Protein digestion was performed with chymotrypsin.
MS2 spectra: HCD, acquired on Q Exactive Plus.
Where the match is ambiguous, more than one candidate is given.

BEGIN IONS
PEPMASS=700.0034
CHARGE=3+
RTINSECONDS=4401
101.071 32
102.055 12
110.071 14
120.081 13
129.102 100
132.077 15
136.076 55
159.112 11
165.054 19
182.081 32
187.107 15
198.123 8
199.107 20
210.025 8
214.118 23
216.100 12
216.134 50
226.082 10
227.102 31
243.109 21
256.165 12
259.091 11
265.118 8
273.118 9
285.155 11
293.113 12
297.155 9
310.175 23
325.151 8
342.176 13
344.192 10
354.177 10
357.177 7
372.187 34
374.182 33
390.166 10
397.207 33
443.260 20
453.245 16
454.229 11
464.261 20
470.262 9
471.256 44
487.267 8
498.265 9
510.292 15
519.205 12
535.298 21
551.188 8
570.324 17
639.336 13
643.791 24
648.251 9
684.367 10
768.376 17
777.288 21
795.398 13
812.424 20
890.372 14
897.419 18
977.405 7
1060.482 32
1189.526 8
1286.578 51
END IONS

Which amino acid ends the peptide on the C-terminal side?
Tyrosine, written Y.

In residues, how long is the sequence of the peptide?
A total of 18 residues.

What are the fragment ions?
182.08,y_1 +Y
310.18,y_2 +K
397.21,y_3 +S
199.11,y_3^2+
510.29,y_4 +I
639.34,y_5 +E
768.38,y_6 +E
897.42,y_7 +E
1060.48,y_8 +Y
1189.53,y_9 +E
1286.58,y_10 +P
643.79,y_10^2+
187.11,b_2 +VS
372.19,b_4 +QG
471.26,b_5 +V
570.32,b_6 +V
684.37,b_7 +N
812.42,b_8 +Q
297.16,b_3-H2O
354.18,b_4-H2O
453.25,b_5-H2O
454.23,b_5-NH3
795.40,b_8-NH3
159.11,a_2
344.19,a_4
443.26,a_5
198.12,int. SK-H2O
214.12,int. VN
216.10,int. SQ
216.13,int. SK
227.10,int. PE
243.11,int. NQ
256.17,int. GVV
259.09,int. EE
265.12,int. EY-CO
273.12,int. SQG
285.16,int. QGV
293.11,int. EY
342.18,int. VNQ
390.17,int. PEY
519.21,int. PEYE
648.25,int. PEYEE
777.29,int. PEYEEE
101.07,Q immonium
102.06,E immonium
136.08,Y immonium

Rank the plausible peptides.
1) VSQGVVNQPEYEEEISKY (0.99)

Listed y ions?
y1, y2, y3, y4, y5, y6, y7, y8, y9 and y10.

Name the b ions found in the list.
b2, b4, b5, b6, b7 and b8.

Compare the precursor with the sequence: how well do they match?
The calculated m/z is 700.0040, so the error is -0.9 ppm.